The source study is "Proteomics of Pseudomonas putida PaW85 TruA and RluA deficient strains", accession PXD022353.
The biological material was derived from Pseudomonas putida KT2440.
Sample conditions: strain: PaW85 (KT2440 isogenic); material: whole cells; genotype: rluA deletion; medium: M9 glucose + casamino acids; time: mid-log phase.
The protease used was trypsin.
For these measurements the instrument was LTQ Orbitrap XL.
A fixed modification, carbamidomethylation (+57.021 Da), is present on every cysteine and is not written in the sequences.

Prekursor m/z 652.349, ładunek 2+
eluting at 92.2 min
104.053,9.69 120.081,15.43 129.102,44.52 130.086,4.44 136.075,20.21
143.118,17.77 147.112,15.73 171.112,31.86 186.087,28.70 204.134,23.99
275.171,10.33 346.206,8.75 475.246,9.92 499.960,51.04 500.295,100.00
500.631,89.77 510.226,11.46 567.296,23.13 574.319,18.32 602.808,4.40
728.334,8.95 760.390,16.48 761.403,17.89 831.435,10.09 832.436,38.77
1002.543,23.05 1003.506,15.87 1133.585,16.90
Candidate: VAMGLALEEKDK
Confidence: very high
Molecular formula: C56H98N14O19S
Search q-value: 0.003
From protein: Ribonucleoside-diphosphate reductase (nrdA, Q88NM8)
Protein positions: 326-337
Taxon: Pseudomonas putida
Measured neutral mass: 1302.683 Da
Order taken from the database: G4-L5, L7-D11
Matched peaks: 104.053 is imm M, 129.102 is y(1)-H2O, 130.086 is y(1)-NH3, 143.118 is a(2), 147.112 is y(1), 171.112 is b(2), 567.296 is y(10)++, 602.808 is y(11)++, 761.403 is y(6), 832.436 is y(7), 1002.543 is y(9), 1133.585 is y(10)
Looks chimeric with: ANNGDAWVEAAGK [z=2] - 186.087 is b(2), 204.134 is y(2), 275.171 is y(3), 346.206 is y(4), 475.246 is y(5), 574.319 is y(6), 831.435 is y(8)